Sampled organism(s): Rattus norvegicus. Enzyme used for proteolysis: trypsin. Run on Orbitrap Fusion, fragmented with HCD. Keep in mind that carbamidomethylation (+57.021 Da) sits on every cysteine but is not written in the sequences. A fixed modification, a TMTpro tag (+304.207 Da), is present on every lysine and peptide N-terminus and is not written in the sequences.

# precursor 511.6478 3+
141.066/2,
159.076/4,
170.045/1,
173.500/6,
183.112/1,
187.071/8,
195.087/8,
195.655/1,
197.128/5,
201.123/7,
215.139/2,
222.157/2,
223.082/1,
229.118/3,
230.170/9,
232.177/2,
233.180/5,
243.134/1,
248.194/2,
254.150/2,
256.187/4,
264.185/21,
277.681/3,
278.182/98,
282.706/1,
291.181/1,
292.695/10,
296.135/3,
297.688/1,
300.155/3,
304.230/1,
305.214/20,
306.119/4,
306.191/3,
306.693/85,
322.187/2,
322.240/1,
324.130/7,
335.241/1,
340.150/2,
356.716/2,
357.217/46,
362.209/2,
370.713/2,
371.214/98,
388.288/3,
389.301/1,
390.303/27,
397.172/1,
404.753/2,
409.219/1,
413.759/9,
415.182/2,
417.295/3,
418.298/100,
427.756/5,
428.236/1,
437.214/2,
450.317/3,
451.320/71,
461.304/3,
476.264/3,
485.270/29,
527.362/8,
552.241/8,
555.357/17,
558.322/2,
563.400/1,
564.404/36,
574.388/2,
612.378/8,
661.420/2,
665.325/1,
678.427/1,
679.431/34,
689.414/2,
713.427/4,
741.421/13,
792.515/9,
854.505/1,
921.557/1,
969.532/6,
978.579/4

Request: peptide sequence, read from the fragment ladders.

The precursor appears at m/z 511.6478 with charge 3+; its neutral mass is 1531.922 Da.

y series, read from the C-terminus, beginning at water plus a proton (19.018):
y1 451.320: +432.302 = K(+304.21)
y2 564.404: +113.084 = L/I
y3 679.431: +115.027 = D
y4 792.515: +113.084 = L/I
y5 921.557: +129.042 = E
y6 978.579: +57.022 = G
MH+ - last y ion: 554.35 = possibly H + L/I, after taking off the terminal +304.21

b series from the N-terminal end, starting value H+ (1.007):
b1 418.298: +417.291 = L/I with the terminal +304.21
b2 555.357: +137.059 = H
b3 612.378: +57.021 = G
b4 741.421: +129.043 = E
b5 854.505: +113.084 = L/I
b6 969.532: +115.027 = D
Remaining mass between the last b ion and MH+ - H2O: 545.39 = possibly K(+304.21) + L/I

The matched peptide is IHGEIDIK, calculated mass 1531.922 Da. Caveat: nothing in these steps tells L from I.

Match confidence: 99%
Ions assigned:
159.076	int. GE-CO
187.071	int. GE
195.087	int. HG
201.123	int. ID-CO
215.139	int. EI-CO
229.118	int. ID
243.134	int. EI
278.182	b2^2
282.706	y2^2
297.688	b3-H2O^2
300.155	int. GEI
305.214	intact tag
306.119	int. HGE-H2O
306.693	b3^2
324.130	int. HGE
362.209	b4-H2O^2
371.214	b4^2
390.303	a1
415.182	int. GEID
418.298	b1
427.756	b5^2
437.214	int. HGEI
451.320	y1
476.264	b6-H2O^2
485.270	b6^2
527.362	a2
555.357	b2
558.322	y7^2
564.404	y2
612.378	b3
661.420	y3-H2O
679.431	y3
713.427	a4
741.421	b4
792.515	y4
854.505	b5
921.557	y5
969.532	b6
978.579	y6